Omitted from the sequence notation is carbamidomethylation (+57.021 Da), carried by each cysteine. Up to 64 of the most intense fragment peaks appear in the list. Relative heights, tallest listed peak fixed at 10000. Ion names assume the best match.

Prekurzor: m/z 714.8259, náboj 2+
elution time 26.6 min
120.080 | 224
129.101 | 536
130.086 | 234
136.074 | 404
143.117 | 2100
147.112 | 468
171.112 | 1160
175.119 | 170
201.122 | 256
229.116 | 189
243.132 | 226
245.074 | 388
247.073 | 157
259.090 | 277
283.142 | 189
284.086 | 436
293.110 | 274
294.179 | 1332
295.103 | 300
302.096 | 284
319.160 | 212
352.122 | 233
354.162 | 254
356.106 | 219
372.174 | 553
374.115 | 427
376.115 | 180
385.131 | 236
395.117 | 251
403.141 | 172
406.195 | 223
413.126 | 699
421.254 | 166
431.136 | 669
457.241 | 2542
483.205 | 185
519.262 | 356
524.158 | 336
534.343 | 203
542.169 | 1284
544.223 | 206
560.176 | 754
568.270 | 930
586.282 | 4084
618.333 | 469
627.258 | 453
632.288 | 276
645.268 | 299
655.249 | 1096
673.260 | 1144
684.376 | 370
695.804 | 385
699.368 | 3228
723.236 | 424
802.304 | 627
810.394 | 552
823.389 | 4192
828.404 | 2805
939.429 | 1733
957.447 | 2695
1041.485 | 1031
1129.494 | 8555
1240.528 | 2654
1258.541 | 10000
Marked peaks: y1 +K at 147.112; y2 +F at 294.179; y3 +Y at 457.241; y4 +E at 586.282; y5 +I at 699.368; y6 +E at 828.404; y7 +E at 957.447; y9 +GD at 1129.494; y10 +E at 1258.541; b2 +AV at 171.112; y1-18 at 129.101; y1-17 at 130.086; y4-18 at 568.270; y6-18 at 810.394; y6-17(2+) at 406.195; y10-18 at 1240.528; a2 at 143.117; internal VE-28 at 201.122; internal VE at 229.116; internal EI at 243.132; internal DE at 245.074; internal EE at 259.090; internal EGD-18 at 284.086; internal EY at 293.110; internal EGD at 302.096; internal EEI-18 at 354.162; internal DEE-18 at 356.106; internal EEI at 372.174; internal DEE at 374.115; internal EGDE at 431.136; imm. F at 120.080; imm. Y at 136.074
Ranked matches: {"AVEGDEEIEYFK": "99%"}
Modifications: none | Molecular formula: C64H93N13O24 | Intensity explained: 72% | Order taken from the database: A1-V2, G4-D5

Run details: The analysed material came from Polytomella sp. SAG 198.80. Sample details: strain: SAG 198.80; material: cells; medium: HAP medium with acetate (1 gC/L); time: exponential growth phase. Proteolysis was carried out with trypsin. Instrument | Q Exactive HF.